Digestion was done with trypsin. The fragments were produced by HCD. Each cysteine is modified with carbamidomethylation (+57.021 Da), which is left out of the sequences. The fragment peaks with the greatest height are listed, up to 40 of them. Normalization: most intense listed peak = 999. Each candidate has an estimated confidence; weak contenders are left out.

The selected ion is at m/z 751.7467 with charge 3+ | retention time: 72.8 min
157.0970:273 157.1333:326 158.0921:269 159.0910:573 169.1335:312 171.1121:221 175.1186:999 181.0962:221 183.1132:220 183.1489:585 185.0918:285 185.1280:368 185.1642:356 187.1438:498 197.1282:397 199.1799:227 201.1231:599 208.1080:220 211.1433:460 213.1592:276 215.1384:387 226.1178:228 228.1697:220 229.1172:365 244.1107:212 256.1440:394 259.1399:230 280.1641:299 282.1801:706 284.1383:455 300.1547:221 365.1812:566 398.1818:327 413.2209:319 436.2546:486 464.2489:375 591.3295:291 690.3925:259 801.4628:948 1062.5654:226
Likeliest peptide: QPVGVVGAISPWNFPLAMITR - very likely
Mods: none
Intensity explained: 43%
Cleavages seen: 5 of 20
Order not shown by the fragments: Q1-P2, V3-W12, N13-F14, P15-L16, A17-T20
Peaks accounted for:
| m/z | ion |
|---|---|
| 175.1186 | y1 |
| 591.3295 | y5 |
| 801.4628 | y7 |
| 1062.5654 | y9 |
| 226.1178 | b2 |
| 158.0921 | y1-17 |
| 259.1399 | y2-17 |
| 208.1080 | b2-18 |
| 365.1812 | b4-17 |
| 464.2489 | b5-17 |
| 690.3925 | b8-18 |
| 282.1801 | int PLA |
| 398.1818 | int PWN |
| 413.2209 | int PLAM |
| 159.0910 | immonium W |